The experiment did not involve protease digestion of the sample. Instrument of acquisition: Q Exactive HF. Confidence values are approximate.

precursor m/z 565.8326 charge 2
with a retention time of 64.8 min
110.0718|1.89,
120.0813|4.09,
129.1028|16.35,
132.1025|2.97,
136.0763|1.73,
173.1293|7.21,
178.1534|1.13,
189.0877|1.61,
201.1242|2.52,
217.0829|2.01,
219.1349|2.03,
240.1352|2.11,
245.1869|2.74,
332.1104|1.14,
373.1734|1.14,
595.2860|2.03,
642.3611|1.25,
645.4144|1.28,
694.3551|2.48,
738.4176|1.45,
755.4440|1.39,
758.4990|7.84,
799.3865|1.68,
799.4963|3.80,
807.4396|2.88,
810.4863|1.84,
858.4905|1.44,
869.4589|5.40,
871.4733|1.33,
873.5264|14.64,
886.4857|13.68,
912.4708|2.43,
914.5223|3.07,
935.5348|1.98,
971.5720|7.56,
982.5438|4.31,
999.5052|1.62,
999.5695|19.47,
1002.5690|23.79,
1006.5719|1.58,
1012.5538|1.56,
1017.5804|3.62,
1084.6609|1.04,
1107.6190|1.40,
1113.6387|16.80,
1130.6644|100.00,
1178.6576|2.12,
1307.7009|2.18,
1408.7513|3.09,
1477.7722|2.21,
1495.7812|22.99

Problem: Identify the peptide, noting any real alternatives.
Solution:
1. KEDLRLMLI: 99%

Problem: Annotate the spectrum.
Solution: 132.10 = y1 | 240.14 = b2-H2O | 245.19 = y2 | 373.17 = b3 | 642.36 = b5 | 645.41 = y5 | 738.42 = b6-NH3 | 755.44 = b6 | 758.50 = y6 | 858.49 = a7 | 869.46 = b7-NH3 | 873.53 = y7 | 886.49 = b7 | 971.57 = a8 | 982.54 = b8-NH3 | 999.57 = b8 | 1002.57 = y8 | 1130.66 = p

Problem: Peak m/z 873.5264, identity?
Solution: m/z 873.5264 is labelled y7, which refers to the last 7 residues (DLRLMLI), charge 1+.